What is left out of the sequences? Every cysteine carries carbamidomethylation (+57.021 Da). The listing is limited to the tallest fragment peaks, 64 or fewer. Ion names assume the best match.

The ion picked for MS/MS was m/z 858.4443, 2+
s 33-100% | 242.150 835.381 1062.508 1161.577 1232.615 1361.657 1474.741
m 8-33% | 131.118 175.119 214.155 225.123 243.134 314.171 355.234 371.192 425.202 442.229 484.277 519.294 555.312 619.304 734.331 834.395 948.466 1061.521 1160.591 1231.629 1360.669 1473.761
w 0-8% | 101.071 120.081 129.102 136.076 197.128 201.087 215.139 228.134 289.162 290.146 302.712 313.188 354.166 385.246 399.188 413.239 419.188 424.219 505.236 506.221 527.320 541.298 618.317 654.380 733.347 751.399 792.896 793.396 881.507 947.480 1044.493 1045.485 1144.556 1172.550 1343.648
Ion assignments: 175.119 (y1) | 290.146 (y2) | 419.188 (y3) | 506.221 (y4) | 619.304 (y5) | 734.331 (y6) | 835.381 (y7) | 948.466 (y8) | 1062.508 (y9) | 1161.577 (y10) | 1232.615 (y11) | 1361.657 (y12) | 1474.741 (y13) | 242.150 (b2) | 355.234 (b3) | 484.277 (b4) | 555.312 (b5) | 654.380 (b6) | 881.507 (b8) | 1044.493 (y9-H2O) | 1045.485 (y9-NH3) | 1144.556 (y10-NH3) | 1343.648 (y12-H2O) | 792.896 (y14-H2O^2+) | 793.396 (y14-NH3^2+) | 225.123 (b2-NH3) | 751.399 (b7-NH3) | 214.155 (a2) | 527.320 (a5) | 197.128 (internal IT-H2O) | 201.087 (internal EA) | 215.139 (internal IT) | 228.134 (internal NI) | 243.134 (internal LE) | 314.171 (internal LEA) | 371.192 (internal QLE) | 413.239 (internal LEAV) | 442.229 (internal QLEA) | 101.071 (imm Q)
Ranking: {"LQLEAVNITDLSEN(deam)R": "firm"}
PTMs: deamidation on N14
Precursor error: +0.2 ppm
Explained intensity: 78%
Protein match: Interleukin-1 receptor antagonist protein (IL1RN, P18510)
Residues: 103-117

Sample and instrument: The sample analysed here came from Homo sapiens. The protease here was trypsin. Precursors were fragmented using HCD.